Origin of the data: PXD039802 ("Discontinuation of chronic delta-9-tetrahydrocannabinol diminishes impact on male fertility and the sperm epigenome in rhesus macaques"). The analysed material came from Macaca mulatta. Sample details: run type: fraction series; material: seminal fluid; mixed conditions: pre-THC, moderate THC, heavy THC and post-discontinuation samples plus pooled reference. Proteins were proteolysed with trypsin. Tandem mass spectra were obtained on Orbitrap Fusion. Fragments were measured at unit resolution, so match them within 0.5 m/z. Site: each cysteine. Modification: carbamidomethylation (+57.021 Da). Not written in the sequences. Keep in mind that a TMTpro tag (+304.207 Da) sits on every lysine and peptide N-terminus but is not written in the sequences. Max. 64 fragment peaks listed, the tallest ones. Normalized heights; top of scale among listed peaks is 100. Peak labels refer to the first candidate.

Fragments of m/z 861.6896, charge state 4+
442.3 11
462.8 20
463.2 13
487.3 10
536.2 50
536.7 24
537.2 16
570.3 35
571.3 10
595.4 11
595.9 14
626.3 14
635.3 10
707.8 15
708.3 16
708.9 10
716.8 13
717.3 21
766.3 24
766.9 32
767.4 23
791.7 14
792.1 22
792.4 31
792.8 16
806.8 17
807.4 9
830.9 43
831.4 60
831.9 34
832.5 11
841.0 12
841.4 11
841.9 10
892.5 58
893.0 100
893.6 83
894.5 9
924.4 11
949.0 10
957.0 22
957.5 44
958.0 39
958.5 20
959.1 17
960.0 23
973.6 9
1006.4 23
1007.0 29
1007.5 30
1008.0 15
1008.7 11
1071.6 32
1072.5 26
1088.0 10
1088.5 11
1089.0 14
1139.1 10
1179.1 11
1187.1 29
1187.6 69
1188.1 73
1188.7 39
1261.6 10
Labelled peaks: y12(2+) (892.5); y13(2+) +E (957.5); y14(2+) +V (1007.0); y15(2+) +Y (1088.5); y17(2+) +PT (1187.6); y18(3+) +F (841.0); b1 +H (442.3); b2 +Q (570.3); b5 +PQE (924.4); b5(2+) (462.8); b6 +F (1071.6); b6(2+) (536.2); b8(2+) +PT (635.3); b9(2+) +Y (716.8); b10(2+) +V (766.9); b11(2+) +E (831.4); b2 iso1 (571.3); b6 iso1 (1072.5)
Best hit: HQPQEFPTYVEPTNDEICEAFRK
Posterior probability: 90%
Next best: none in contention
Modified residues: only the fixed ones; Elemental formula: C141[13C]14H233N35[15N]4O47S; Monoisotopic mass: 3442.7113 Da; Explained intensity: 34%; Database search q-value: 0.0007; Observed mass: 3442.729 Da